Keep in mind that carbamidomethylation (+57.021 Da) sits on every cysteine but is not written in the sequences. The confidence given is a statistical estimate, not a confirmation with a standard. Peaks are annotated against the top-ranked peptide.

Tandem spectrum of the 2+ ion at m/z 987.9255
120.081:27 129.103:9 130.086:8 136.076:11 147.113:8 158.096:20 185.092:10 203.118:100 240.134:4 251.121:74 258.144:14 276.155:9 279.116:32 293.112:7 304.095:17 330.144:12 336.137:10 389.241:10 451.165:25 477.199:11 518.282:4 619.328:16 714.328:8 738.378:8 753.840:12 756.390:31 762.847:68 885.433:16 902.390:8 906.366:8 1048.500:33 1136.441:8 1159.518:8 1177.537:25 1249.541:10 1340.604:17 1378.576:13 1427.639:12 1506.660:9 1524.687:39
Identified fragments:
- y1, 147.11
- y2, 276.16
- y3, 389.24
- y4, 518.28
- y5, 619.33
- y6, 756.39
- y7, 885.43
- y8, 1048.50
- y9, 1177.54
- y10, 1340.60
- y11, 1427.64
- y11++, 714.33
- y12, 1524.69
- y12++, 762.85
- b2, 279.12
- b3, 336.14
- b4, 451.17
- y1-H2O, 129.10
- y1-NH3, 130.09
- y2-H2O, 258.14
- y6-H2O, 738.38
- y9-H2O, 1159.52
- y12-H2O++, 753.84
- b15-NH3++, 906.37
- a2, 251.12
- internal PS, 185.09
- internal YE, 293.11
- internal MGD, 304.10
- internal PSYE, 477.20
- imm. F, 120.08
- imm. Y, 136.08
Top candidate: FMGDPSYEYEHTELQ[Deamidated]K (prob. 0.99)
Modifications: deamidation on Q15
Precursor error: +0.6 ppm
Share of listed intensity explained: 76%
Backbone bonds with an ion: 14 of 15
Protein's organism: Homo sapiens
Residues whose order the peaks leave open: F1-M2

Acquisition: The sample was sourced from Homo sapiens. Enzyme used for proteolysis: trypsin. Tandem mass spectra were obtained by HCD.